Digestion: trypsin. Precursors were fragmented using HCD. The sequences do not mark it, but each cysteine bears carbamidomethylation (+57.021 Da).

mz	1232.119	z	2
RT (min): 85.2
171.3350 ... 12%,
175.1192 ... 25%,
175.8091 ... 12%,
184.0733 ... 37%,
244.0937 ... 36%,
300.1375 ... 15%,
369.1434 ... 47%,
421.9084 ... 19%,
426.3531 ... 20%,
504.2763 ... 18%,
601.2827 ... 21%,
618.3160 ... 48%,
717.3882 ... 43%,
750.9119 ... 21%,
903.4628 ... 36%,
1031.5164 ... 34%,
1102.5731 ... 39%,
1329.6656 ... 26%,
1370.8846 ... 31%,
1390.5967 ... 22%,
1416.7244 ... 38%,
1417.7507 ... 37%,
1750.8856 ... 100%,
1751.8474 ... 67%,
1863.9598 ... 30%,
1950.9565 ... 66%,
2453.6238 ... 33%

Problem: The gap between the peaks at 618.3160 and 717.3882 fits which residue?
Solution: Gap 99.0722: valine (V), residue mass 99.0684.

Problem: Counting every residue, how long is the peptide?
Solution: 22 residues long.

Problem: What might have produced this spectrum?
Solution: GVDQLSLGNYSNLAQWVNTLDR
Match confidence: near certain

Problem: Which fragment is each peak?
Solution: 1750.8856: y15 | 1950.9565: y17 | 618.3160: y5 | 717.3882: y6 | 1102.5731: y9 | 1416.7244: y12 | 903.4628: y7 | 244.0937: int DQ | 1031.5164: y8 | 1863.9598: y16 | 1329.6656: y11 | 175.1192: y1 | 601.2827: y5-NH3 | 504.2763: y4

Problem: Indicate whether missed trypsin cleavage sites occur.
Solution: The peptide contains none.

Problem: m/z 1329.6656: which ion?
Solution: The peak at m/z 1329.6656 is assigned to y11, which represents the last 11 residues (NLAQWVNTLDR), charge 1+.

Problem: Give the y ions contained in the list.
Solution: y1, y4, y5, y6, y7, y8, y9, y11, y12, y15, y16 and y17.